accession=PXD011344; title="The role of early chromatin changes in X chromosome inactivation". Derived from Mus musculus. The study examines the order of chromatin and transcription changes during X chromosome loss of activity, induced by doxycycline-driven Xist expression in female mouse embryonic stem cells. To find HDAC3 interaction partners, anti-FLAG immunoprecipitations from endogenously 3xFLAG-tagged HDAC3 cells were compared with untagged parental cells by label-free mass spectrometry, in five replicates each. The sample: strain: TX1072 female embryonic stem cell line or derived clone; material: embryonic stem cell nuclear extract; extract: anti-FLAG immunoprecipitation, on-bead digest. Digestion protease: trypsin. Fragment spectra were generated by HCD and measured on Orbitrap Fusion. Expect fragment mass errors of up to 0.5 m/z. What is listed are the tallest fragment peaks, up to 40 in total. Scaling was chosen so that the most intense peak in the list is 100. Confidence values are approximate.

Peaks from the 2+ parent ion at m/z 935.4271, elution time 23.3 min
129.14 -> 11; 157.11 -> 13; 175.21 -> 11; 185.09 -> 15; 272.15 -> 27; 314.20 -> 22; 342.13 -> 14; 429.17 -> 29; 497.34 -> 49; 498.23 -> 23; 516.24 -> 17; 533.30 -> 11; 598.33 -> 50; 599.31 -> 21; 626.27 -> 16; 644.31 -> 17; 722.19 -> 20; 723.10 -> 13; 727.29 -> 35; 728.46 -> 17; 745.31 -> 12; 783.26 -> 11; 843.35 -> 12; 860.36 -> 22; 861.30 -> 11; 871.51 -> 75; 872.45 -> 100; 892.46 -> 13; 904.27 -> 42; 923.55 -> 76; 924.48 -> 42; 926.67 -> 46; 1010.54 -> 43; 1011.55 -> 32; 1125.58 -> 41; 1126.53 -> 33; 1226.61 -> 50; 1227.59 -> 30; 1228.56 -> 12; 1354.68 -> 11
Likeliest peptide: SPEDSQTDSPVETPQPR
Conf.: 99%
Not ruled out: none found
PTMs: none
Calculated mass: 1868.8388 Da
Precursor error: +0.4 ppm
Matched intensity: 68%
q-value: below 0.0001
Protein: Tight junction protein ZO-3 (Tjp3, Q9QXY1)
Position in protein: 311-327
Residues whose order the peaks leave open: S1-P2, P10-E12, P14-Q15
Peak identities: y1 at 175.21, y2 at 272.15, y4 at 497.34, y5 at 598.33, y8 at 923.55, y9 at 1010.54, y10 at 1125.58, y11 at 1226.61, y12 at 1354.68, b2 at 185.09, b3 at 314.20, b4 at 429.17, b5 at 516.24, b6 at 644.31, b7 at 745.31, b8 at 860.36, b6-18 at 626.27, b8-17 at 843.35, a2 or y1-18 at 157.11, b7-18 or y6 at 727.29, precursor-18^2 at 926.67, y5 isotope at 599.31, b8 isotope at 861.30, y8 isotope at 924.48, y9 isotope at 1011.55, y10 isotope at 1126.53, y11 isotope at 1227.59